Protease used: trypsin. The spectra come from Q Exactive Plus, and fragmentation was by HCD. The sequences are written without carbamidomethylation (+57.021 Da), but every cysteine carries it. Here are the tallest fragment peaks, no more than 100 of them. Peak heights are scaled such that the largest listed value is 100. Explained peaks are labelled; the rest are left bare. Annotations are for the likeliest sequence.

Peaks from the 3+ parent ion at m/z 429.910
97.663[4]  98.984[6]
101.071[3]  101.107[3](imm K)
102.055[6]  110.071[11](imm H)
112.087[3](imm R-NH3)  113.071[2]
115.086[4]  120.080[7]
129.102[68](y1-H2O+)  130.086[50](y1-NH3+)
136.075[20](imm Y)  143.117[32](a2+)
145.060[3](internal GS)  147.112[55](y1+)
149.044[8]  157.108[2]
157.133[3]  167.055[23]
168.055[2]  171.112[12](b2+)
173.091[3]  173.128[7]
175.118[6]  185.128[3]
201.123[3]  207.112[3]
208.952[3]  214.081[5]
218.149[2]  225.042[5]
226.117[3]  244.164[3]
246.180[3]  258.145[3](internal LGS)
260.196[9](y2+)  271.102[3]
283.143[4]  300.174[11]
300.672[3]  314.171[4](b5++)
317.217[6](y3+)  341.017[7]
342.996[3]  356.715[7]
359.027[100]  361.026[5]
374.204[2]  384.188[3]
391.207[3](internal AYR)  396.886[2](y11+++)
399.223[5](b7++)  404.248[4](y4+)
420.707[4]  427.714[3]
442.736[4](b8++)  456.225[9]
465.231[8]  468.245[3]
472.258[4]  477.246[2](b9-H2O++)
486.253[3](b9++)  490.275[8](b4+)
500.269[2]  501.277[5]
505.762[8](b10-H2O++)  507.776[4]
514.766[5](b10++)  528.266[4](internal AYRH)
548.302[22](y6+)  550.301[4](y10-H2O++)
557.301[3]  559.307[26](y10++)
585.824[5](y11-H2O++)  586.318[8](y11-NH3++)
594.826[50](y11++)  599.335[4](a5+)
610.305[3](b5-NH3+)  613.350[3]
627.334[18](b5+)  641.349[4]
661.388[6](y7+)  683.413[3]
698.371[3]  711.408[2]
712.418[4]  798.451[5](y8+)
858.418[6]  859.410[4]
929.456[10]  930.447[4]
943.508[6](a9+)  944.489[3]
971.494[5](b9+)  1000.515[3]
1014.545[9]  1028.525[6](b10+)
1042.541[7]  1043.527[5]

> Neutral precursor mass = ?
1286.708 Da, the result of (m/z minus 1.00728) times 3.

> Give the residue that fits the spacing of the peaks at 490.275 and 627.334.
With a residue mass of 137.059, histidine (H) matches the gap of 137.059.

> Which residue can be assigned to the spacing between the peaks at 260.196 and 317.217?
The gap amounts to 57.021; the matching residue is glycine (G) at residue mass 57.021.

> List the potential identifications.
#1 VAYRHLGSSGLK (0.99)